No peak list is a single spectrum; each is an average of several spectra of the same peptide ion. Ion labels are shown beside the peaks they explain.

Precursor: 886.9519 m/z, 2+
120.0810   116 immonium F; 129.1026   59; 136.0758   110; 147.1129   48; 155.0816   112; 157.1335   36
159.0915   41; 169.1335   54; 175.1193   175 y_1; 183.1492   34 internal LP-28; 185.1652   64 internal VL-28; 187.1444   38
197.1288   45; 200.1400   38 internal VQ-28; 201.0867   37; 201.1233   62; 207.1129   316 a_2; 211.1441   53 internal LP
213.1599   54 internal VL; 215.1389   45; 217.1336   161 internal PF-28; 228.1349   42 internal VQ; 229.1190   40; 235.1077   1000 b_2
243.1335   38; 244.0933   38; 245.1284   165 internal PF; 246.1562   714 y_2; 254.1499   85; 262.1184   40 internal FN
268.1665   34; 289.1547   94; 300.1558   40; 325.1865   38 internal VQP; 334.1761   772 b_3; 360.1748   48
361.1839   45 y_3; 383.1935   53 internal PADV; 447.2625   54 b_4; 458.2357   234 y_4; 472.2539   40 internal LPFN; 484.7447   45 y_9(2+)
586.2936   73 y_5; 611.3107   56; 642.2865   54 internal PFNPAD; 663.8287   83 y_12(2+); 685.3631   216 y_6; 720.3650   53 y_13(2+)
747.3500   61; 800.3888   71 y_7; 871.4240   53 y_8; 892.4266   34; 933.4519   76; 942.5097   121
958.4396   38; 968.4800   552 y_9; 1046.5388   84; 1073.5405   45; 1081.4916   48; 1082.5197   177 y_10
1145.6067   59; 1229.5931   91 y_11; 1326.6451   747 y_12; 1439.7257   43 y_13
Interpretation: SFVLPFNPADVQPN[+0.9840]AR
Probability correct: 99%
Not ruled out: nothing close
Elemental formula: C81H121N21O24 | Bond coverage: 14 of 15

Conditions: Taxonomy: Escherichia coli. The fragmentation method was HCD.